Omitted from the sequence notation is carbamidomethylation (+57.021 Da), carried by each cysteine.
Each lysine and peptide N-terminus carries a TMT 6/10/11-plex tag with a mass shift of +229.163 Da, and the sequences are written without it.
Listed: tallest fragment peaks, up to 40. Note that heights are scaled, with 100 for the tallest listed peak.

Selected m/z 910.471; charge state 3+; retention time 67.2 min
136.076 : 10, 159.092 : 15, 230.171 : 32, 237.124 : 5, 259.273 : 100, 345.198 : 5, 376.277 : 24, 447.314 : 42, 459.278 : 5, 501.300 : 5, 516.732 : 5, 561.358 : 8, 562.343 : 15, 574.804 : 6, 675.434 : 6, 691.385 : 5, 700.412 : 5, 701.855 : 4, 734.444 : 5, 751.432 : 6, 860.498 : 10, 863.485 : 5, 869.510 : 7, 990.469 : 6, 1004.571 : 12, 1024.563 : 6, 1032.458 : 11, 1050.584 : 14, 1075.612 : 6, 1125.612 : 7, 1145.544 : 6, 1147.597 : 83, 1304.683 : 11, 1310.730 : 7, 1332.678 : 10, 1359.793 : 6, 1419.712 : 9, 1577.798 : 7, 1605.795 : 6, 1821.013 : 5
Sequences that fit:
1. N(deam)RPAVTYN(deam)GQSWTYGELNAK (confidence 0.95)
Mods: deamidation on N1 and deamidation on N8
Formula: C116[13C]8H187N29[15N]2O38
Theoretical neutral mass: 2728.3862 Da
Backbone bonds with an ion: 10 of 19
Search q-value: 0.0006
Precursor neutral mass: 2728.391 Da
Marked peaks: 376.277 (y(1)), 447.314 (y(2)), 561.358 (y(3)), 345.198 (b(1)), 501.300 (b(2)), 869.510 (b(6)), 1147.597 (b(8)), 1332.678 (b(10)), 1419.712 (b(11)), 1605.795 (b(12)), 751.432 (b(5)-NH3), 1304.683 (a(10)), 1577.798 (a(12)), 136.076 (imm(Y)), 159.092 (imm(W)), 230.171 (cleaved tag)

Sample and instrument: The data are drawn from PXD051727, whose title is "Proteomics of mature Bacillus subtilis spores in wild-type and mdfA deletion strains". organism=Bacillus subtilis PY79. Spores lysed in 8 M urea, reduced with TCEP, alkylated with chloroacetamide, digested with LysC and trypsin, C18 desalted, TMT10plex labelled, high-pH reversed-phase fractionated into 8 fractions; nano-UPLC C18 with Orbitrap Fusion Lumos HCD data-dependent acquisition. Sample conditions: strain: PY79; material: mature spores; extract: high pH reversed-phase peptide fraction; fraction: 3. Proteins were cut into peptides with trypsin.